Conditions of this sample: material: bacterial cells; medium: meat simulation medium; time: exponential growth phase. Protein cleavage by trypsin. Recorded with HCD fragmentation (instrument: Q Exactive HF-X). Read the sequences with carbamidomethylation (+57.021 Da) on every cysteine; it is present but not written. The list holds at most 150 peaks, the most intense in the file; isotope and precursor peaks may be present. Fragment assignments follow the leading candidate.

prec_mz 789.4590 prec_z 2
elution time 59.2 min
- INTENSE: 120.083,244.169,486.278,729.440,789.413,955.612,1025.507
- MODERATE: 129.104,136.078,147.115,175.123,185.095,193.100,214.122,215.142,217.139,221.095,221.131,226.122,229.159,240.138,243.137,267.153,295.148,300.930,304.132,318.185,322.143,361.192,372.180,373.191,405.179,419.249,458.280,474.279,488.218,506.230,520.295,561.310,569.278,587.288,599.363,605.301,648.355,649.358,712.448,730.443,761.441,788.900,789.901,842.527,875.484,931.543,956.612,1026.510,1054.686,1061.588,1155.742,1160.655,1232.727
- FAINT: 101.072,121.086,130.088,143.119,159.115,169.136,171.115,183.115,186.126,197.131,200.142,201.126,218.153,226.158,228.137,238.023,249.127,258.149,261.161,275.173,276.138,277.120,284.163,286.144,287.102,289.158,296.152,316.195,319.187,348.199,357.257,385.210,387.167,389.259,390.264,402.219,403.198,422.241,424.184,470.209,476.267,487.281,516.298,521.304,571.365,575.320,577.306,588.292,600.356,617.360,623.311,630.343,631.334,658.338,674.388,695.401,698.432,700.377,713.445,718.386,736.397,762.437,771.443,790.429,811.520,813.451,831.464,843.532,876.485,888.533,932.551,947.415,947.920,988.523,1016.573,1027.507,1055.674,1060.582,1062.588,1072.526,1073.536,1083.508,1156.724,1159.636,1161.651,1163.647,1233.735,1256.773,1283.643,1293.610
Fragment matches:
101.072	Q immonium
120.083	F immonium
121.086	F immonium iso1
129.104	y_1-H2O+
130.088	y_1-NH3+
136.078	Y immonium
147.115	y_1+
193.100	a_2+
221.095	b_2+
226.158	y_2-H2O+
244.169	y_2+
304.132	b_3-H2O+
322.143	b_3+
357.257	y_3+
373.191	internal PQF
405.179	b_4-H2O+
486.278	internal IPQF
487.281	internal IPQF iso1
506.230	b_5-H2O+
605.301	b_6-H2O+
623.311	b_6+
718.386	b_7-H2O+
729.440	y_6+
730.443	y_6+ iso1
736.397	b_7+
831.464	b_8-H2O+
842.527	y_7+
843.532	y_7+ iso1
955.612	y_8+
956.612	y_8+ iso1
1054.686	y_9+
1155.742	y_10+
1256.773	y_11+
Interpretation: GYTTTVLIPQFIPK (high, 99%)
PTMs: none; Precursor error: +10.7 ppm; Intensity explained: 38%; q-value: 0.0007; Neutral mass: 1576.903 Da; Order taken from the database: G1-Y2, P9-F11